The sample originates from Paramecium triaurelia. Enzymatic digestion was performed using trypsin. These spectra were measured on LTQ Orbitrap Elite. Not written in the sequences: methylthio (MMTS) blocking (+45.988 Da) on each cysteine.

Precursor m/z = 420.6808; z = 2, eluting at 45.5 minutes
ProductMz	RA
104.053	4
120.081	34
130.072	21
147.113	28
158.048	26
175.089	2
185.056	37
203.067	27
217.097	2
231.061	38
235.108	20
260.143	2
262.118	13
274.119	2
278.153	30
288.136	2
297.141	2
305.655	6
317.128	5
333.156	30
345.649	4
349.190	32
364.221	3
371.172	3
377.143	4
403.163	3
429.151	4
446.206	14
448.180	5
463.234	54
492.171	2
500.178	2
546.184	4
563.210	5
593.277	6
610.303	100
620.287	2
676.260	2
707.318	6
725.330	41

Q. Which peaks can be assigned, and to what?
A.
- 147.11: y1
- 278.15: y2
- 349.19: y3
- 463.23: y4
- 610.30: y5
- 305.66: y5++
- 725.33: y6
- 231.06: b2
- 492.17: b4
- 563.21: b5
- 260.14: y2-H2O
- 446.21: y4-NH3
- 593.28: y5-NH3
- 297.14: y5-NH3++
- 707.32: y6-H2O
- 546.18: b5-NH3
- 203.07: a2
- 262.12: internal FN
- 317.13: internal NAM
- 333.16: internal FNA
- 377.14: internal DFN
- 448.18: internal DFNA
- 104.05: immonium M
- 120.08: immonium F

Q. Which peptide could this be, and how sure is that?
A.
* N(+0.98)DFNAMK	0.99

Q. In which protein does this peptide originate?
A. Uncharacterized protein (POCTA_138.1.T0710179, A0A8S1VPL6, Paramecium octaurelia), residues 286 to 292; it is shared, with other genes numbering 4.

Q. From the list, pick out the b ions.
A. b2, b4 and b5.

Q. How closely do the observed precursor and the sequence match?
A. Referenced to the computed m/z of 420.6815, the error is -1.6 ppm.